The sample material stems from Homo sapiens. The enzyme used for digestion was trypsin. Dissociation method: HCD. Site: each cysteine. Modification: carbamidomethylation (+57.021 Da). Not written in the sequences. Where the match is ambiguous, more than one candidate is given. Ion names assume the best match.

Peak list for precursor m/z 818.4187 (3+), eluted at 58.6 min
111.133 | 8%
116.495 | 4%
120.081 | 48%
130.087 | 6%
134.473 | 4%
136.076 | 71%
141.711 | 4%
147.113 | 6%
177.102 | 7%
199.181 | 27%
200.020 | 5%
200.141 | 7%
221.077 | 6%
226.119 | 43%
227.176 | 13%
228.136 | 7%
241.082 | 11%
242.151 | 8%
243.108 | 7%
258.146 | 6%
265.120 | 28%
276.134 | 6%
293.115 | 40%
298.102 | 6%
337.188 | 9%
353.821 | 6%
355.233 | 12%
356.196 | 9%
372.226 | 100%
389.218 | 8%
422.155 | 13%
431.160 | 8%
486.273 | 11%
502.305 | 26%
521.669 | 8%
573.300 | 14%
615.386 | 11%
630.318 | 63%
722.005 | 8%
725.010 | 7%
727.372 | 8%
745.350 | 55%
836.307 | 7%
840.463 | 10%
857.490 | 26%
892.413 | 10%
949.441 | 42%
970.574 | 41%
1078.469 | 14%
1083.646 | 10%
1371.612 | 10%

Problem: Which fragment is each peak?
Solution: y1 147.113, y3 372.226, y4 486.273, y5 573.300, y6 630.318, y7 745.350, y8 892.413, y9 949.441, y10 1078.469, b2 227.176, b3 355.233, b4 502.305, b5 615.386, b7 857.490, b8 970.574, b9 1083.646, y1-NH3 130.087, y2-NH3 258.146, b7-NH3 840.463, a2 199.181, internal NI-CO 200.141, internal PQ 226.119, internal NI 228.136, internal LQ 242.151, internal QN 243.108, internal YE-CO 265.120, internal QF 276.134, internal YE 293.115, internal IQN 356.196, internal LQF 389.218, internal YEE 422.155, immonium F 120.081, immonium Y 136.076

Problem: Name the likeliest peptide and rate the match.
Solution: LLQFIQNIIYEEGFDGSNPQK
ID confidence: firm